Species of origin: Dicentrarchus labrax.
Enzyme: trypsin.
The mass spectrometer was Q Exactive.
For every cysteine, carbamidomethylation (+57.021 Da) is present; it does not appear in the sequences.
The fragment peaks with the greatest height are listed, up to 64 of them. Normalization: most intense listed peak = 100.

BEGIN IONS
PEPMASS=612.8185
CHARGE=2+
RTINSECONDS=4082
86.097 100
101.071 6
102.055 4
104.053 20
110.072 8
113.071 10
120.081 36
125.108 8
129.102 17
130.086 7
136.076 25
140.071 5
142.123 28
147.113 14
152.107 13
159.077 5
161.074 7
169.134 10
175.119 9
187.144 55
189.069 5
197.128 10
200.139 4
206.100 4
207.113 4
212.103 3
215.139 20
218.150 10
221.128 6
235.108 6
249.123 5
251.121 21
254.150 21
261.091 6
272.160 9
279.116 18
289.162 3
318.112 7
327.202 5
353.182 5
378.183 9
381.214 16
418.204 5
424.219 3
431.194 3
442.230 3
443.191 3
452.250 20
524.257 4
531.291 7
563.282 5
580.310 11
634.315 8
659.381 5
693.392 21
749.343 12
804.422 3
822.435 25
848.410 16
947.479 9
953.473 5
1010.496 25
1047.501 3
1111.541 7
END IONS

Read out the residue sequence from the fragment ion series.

For precursor m/z 612.8185 and charge 2+: neutral mass 1223.622 Da.

y-ion ladder, read starting at the C-terminus, from H2O plus a proton (19.018):
y1 147.113: +128.095 = K
y2 218.150: +71.037 = A
y3 381.214: +163.064 = Y
y4 452.250: +71.036 = A
y5 580.310: +128.060 = Q
y6 693.392: +113.082 = L/I
y7 822.435: +129.043 = E
y8 953.473: +131.038 = M
y9 1010.496: +57.023 = G
y10 1111.541: +101.045 = T
Beyond the last y ion, up to the whole peptide (MH+): 113.09 = L/I

The b-ion series, read from the N-terminus, with a start of 1.007 (one proton):
b2 215.139: +214.132 = possibly L/I + T (order not shown)
b3 272.160: +57.021 = G

The assignment is LTGMELQAYAK, and calculation gives its mass as 1223.622 Da. Telling L from I takes more than these masses.

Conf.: 0.99
What each peak is:
* 86.097 = imm(L/I)
* 101.071 = imm(Q)
* 102.055 = imm(E)
* 104.053 = imm(M)
* 129.102 = y1-H2O
* 130.086 = y1-NH3
* 136.076 = imm(Y)
* 147.113 = y1
* 159.077 = internal-TG
* 161.074 = internal-GM-CO
* 187.144 = a2
* 189.069 = internal-GM
* 197.128 = b2-H2O
* 200.139 = y2-H2O
* 207.113 = internal-AY-CO
* 215.139 = b2
* 218.150 = y2
* 235.108 = internal-AY
* 254.150 = b3-H2O
* 261.091 = internal-ME
* 272.160 = b3
* 318.112 = internal-GME
* 381.214 = y3
* 431.194 = internal-GMEL
* 442.230 = internal-ELQA
* 452.250 = y4
* 563.282 = y5-NH3
* 580.310 = y5
* 693.392 = y6
* 804.422 = y7-H2O
* 822.435 = y7
* 953.473 = y8
* 1010.496 = y9
* 1111.541 = y10